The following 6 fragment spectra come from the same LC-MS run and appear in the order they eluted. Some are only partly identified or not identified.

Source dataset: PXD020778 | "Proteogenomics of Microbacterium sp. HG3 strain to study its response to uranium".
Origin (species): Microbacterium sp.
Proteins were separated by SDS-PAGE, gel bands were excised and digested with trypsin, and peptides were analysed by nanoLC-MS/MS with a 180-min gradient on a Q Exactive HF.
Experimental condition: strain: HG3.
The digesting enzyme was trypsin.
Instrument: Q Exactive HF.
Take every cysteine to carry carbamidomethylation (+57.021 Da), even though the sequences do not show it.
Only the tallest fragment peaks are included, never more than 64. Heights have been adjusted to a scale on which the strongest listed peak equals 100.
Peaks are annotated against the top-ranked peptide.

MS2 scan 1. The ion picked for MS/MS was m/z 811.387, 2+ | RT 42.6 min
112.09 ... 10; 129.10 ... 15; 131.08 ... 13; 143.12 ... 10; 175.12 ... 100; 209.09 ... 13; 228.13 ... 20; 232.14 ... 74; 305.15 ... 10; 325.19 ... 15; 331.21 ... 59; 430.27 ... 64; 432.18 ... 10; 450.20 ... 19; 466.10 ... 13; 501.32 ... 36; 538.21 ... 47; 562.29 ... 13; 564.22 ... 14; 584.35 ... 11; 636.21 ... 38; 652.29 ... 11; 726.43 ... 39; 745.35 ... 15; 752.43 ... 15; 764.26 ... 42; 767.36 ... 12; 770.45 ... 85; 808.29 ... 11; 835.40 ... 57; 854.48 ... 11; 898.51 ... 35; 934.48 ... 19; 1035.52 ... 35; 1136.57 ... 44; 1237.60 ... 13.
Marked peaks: 175.12 -> y1; 562.29 -> y6; 835.40 -> y8; 934.48 -> y9; 1035.52 -> y10; 1136.57 -> y11; 1237.60 -> y12; 209.09 -> b2-H2O; 112.09 -> imm(R-NH3)
Ranking:
#1 EPGTTTTVSWAAGTSR - 90%
Theoretical neutral mass: 1620.7744 Da
Bonds covered: 7 of 15
Residues whose order the peaks leave open: E1-T4, S9-W10, A11-S15

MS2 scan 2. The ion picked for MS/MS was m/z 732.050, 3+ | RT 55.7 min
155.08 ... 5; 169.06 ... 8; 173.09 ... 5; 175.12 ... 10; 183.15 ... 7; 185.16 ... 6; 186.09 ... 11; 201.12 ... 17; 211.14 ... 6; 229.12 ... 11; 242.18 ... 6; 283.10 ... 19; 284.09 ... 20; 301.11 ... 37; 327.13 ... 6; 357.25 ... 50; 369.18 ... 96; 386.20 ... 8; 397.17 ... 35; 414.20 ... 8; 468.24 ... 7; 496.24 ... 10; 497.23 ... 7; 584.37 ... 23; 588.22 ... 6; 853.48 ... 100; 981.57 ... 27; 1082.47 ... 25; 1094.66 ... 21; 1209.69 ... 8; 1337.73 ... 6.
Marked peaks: 357.25 -> y3; 584.37 -> y5; 853.48 -> y8; 981.57 -> y9; 1094.66 -> y10; 1209.69 -> y11; 1337.73 -> y13; 186.09 -> b2; 301.11 -> b3; 414.20 -> b4; 242.18 -> y2-H2O; 169.06 -> b2-NH3; 283.10 -> b3-H2O; 284.09 -> b3-NH3; 397.17 -> b4-NH3; 496.24 -> b5-NH3; 1082.47 -> b12-H2O; 386.20 -> a4; 155.08 -> internal PG; 183.15 -> internal LP-CO; 201.12 -> internal DI-CO; 211.14 -> internal LP; 229.12 -> internal DI; 497.23 -> internal PGN[Deamidated]NL
Ranking:
#1 QGDIVESGAGADIKPGN[Deamidated]NLPLK - 85%
#2 QGDIVESGAGADIKPGNN[Deamidated]LPLK - 5%
Too few site-determining ions to place the modification firmly.
Theoretical neutral mass: 2193.1277 Da
Bonds covered: 10 of 21
Residues whose order the peaks leave open: Q1-G2, V5-A9, G10-A11, P15-N17, N18-L19, P20-K22

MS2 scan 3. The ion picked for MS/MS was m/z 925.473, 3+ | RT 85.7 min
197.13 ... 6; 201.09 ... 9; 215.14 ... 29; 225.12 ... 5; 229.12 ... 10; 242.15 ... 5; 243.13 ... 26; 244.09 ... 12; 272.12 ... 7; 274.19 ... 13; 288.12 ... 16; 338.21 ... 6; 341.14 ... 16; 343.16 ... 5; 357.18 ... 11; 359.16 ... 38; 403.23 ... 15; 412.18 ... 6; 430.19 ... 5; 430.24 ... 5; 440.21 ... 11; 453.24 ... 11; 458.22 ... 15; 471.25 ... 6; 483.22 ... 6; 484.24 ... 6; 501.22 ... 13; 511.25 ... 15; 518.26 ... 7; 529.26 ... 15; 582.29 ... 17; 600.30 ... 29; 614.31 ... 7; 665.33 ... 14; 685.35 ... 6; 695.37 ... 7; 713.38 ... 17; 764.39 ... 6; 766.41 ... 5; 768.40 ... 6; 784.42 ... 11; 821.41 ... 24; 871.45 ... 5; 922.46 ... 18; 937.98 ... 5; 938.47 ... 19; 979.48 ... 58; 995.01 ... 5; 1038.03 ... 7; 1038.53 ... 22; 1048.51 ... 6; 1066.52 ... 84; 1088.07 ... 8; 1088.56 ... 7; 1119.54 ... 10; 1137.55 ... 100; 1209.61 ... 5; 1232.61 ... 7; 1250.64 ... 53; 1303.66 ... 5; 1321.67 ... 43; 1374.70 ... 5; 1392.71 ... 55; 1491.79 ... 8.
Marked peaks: 1250.64 -> y11; 768.40 -> y14^2; 938.47 -> y17^2; 995.01 -> y18^2; 1038.53 -> y19^2; 1088.07 -> y20^2; 1209.61 -> y22^2; 243.13 -> b2; 471.25 -> b4; 1232.61 -> y11-H2O; 225.12 -> b2-H2O; 338.21 -> b3-H2O; 453.24 -> b4-H2O; 582.29 -> b5-NH3; 215.14 -> a2; 244.09 -> internal GGQ[Deamidated]; 357.18 -> internal LDQ
Ranking:
#1 ELLDQVSLPQDLATRYPSELSGGQ[Deamidated]R picked at isotope +1 - 65%
#2 ELLDQVSLPQ[Deamidated]DLATRYPSELSGGQR picked at isotope +1 - 5%

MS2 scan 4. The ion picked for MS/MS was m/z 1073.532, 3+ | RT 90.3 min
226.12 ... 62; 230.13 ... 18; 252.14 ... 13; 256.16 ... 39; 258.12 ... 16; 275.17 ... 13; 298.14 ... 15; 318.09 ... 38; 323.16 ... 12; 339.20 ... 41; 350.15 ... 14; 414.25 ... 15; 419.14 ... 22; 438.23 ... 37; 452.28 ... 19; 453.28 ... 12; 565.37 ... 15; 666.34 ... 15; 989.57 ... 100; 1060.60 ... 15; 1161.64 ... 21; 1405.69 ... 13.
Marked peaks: 275.17 -> y3; 438.23 -> y4; 666.34 -> y6; 989.57 -> y9; 1060.60 -> y10; 318.09 -> b3; 419.14 -> b4; 298.14 -> internal PEA
Ranking:
#1 SDDTPEAIGHRLDIYENETAPILEVYGAK picked at isotope +2 - 85%
Theoretical neutral mass: 3215.5623 Da
Bonds covered: 7 of 28
Residues whose order the peaks leave open: S1-D3, P5-T19, P21-L23, E24-V25, G27-K29

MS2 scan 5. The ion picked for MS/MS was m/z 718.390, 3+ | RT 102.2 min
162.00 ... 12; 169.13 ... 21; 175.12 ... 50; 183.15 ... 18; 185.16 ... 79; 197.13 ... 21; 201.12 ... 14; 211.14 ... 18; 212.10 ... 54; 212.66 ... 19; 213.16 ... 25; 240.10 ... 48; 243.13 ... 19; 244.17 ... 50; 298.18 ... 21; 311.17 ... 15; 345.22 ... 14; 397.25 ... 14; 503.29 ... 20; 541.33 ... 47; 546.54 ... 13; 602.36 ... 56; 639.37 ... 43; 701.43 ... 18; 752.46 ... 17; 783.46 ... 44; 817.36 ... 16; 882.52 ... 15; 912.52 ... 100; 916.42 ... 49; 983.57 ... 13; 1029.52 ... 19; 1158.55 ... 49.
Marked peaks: 244.17 -> y2; 345.22 -> y3; 541.33 -> y5; 783.46 -> y7; 882.52 -> y8; 817.36 -> b8; 916.42 -> b9; 1158.55 -> b11; 298.18 -> internal PVT
Ranking:
#1 KGDNAP[Oxidation]M[Oxidation]AVIELVLEPVTPK - 35%

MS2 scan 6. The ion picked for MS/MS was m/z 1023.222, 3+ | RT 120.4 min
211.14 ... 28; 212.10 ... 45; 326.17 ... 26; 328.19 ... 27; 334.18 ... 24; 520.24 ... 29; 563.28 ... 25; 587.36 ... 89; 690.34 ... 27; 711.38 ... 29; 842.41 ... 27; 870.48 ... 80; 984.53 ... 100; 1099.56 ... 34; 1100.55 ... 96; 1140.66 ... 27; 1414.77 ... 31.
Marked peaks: 870.48 -> y15^2; 984.53 -> y17^2; 211.14 -> b2; 326.17 -> b3; 334.18 -> internal GYL
Ranking:
#1 IPDAGYLAWIDLTALEWGDNPARRILK - 55%